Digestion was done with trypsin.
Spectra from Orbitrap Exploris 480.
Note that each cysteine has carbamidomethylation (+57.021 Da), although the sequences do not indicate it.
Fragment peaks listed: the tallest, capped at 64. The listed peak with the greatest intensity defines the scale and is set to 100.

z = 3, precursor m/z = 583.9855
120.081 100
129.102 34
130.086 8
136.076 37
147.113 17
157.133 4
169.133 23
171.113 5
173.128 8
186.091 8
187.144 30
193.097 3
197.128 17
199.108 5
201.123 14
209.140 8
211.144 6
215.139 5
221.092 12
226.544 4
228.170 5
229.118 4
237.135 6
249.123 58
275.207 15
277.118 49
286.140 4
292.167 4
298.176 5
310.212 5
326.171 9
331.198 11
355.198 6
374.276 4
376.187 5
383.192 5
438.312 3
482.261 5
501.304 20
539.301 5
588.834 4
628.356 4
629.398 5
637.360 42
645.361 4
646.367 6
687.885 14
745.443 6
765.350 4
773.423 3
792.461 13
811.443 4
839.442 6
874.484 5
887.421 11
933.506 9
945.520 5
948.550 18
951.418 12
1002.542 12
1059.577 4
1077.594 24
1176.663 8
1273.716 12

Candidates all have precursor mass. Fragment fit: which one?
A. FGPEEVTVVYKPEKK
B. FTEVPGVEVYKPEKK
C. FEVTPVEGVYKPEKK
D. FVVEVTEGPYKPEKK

Option C.

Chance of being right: 99%
Explained peaks: 120.081 imm. F, 129.102 y_1-H2O, 130.086 y_1-NH3, 136.076 imm. Y, 147.113 y_1, 169.133 int(PV-CO), 171.113 int(TP-CO), 173.128 int(VT-CO), 197.128 int(PV), 199.108 int(TP), 201.123 int(VT), 229.118 int(EV), 249.123 a_2, 275.207 y_2, 277.118 b_2, 286.140 int(VEG), 292.167 int(YK), 298.176 int(VTP), 326.171 int(PVE), 355.198 int(KPE), 376.187 b_3, 383.192 int(PVEG), 482.261 int(PVEGV), 501.304 y_4, 539.301 y_9++, 588.834 y_10++, 628.356 y_11-H2O++, 629.398 y_5, 637.360 y_11++, 687.885 y_12++, 792.461 y_6, 948.550 y_8, 1059.577 y_9-H2O, 1077.594 y_9, 1176.663 y_10, 1273.716 y_11